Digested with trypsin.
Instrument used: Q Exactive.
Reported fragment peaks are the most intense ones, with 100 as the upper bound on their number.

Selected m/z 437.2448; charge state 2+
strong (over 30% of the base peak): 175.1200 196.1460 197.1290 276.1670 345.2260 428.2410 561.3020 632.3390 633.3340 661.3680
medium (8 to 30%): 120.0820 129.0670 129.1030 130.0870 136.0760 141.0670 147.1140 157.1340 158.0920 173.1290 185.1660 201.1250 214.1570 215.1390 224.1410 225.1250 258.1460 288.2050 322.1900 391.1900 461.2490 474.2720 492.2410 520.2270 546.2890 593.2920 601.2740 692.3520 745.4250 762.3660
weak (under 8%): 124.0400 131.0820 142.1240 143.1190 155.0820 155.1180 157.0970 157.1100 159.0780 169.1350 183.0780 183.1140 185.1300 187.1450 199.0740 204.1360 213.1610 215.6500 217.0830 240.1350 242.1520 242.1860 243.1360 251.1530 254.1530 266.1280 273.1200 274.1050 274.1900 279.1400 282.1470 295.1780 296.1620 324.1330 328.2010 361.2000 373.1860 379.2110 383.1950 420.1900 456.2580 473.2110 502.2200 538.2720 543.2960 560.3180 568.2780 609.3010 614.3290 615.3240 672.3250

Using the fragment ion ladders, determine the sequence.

In neutral form, the 2+ precursor at m/z 437.2448 has a mass of 872.475 Da.

y ladder, read from the C-terminal end, beginning with water plus a proton (19.018):
y1 175.1200: +156.1022 = R
y2 288.2050: +113.0850 = L/I
y3 345.2260: +57.0210 = G
y4 474.2720: +129.0460 = E
y5 561.3020: +87.0300 = S
y6 632.3390: +71.0370 = A
y7 745.4250: +113.0860 = L/I
Remaining mass between the last y ion and MH+: 128.06 = Q

Matched peptide: QLASEGIR. Calculated mass: 872.472 Da. The mass differences alone cannot distinguish L from I.

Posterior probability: 0.99
Interpreted peaks:
157.1100,y1-18
158.0920,y1-17
175.1200,y1
214.1570,a2
224.1410,b2-18
225.1250,b2-17
242.1520,b2
274.1050,int. SEG
288.2050,y2
295.1780,b3-18
296.1620,b3-17
328.2010,y3-17
345.2260,y3
383.1950,b4-17
428.2410,precursor-18^2+
456.2580,y4-18
474.2720,y4
543.2960,y5-18
561.3020,y5
568.2780,b6-18
614.3290,y6-18
632.3390,y6
745.4250,y7